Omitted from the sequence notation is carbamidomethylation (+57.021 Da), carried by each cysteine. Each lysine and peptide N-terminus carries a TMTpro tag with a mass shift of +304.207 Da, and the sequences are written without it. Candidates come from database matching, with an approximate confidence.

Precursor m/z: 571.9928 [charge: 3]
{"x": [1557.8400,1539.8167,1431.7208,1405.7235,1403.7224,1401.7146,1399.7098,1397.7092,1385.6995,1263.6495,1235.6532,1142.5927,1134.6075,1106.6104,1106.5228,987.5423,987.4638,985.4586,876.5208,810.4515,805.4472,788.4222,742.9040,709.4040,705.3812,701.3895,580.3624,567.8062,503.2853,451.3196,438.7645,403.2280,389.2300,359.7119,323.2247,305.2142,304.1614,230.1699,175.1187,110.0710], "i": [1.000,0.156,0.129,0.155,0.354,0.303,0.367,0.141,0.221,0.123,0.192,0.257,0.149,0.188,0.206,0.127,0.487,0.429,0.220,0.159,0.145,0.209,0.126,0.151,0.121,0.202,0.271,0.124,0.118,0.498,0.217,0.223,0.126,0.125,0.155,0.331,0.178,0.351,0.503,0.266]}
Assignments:
451.32: y1 +K
580.36: y2 +E
709.40: y3 +E
810.45: y4 +T
359.71: b4^2
805.45: b5 +S
403.23: b5^2
503.29: b7^2 +VT
1134.61: b8 +E
567.81: b8^2
1263.65: b9 +E
1235.65: y9-18
701.39: b4-17
788.42: b5-17
1106.61: a8
305.21: cleaved tag
Putative IDs:
  RGAESVTEEK | 0.99
PTMs: only the fixed ones
Elemental formula: C60[13C]14H126N16[15N]4O25
Theoretical neutral mass: 1712.9554 Da
Observed mass: 1712.957 Da

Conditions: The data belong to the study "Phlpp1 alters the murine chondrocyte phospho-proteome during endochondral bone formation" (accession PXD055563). This sample is of Mus musculus origin. Sample conditions: material: chondrocytes; extract: total protein (unenriched); fraction: 07. Proteins were subjected to digestion with trypsin. Instrument = Orbitrap Fusion Lumos.